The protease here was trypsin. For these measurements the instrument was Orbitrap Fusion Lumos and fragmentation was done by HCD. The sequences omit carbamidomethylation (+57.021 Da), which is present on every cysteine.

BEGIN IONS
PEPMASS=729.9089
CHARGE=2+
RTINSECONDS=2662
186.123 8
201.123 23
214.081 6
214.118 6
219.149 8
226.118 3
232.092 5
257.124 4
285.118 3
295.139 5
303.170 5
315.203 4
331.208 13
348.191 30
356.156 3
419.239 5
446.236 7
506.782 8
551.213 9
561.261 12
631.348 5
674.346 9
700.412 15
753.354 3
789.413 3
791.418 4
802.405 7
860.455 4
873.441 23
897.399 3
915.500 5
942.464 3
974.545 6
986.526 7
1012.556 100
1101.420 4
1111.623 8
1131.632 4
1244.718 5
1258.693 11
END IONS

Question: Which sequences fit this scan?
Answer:
1. TVFVPSQPLAPFR (99%)

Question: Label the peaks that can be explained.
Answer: 201.123 = b2 | 226.118 = int QP | 348.191 = b3 | 419.239 = y3 | 506.782 = y9²⁺ | 631.348 = b6 | 700.412 = y6 | 915.500 = y8 | 1012.556 = y9 | 1111.623 = y10 | 1258.693 = y11

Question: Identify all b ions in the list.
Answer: b2, b3 and b6.

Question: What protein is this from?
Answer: Calcineurin-like phosphoesterase domain-containing protein (CTHT_0074670, G0SI65, Chaetomium thermophilum), residues 98 to 110.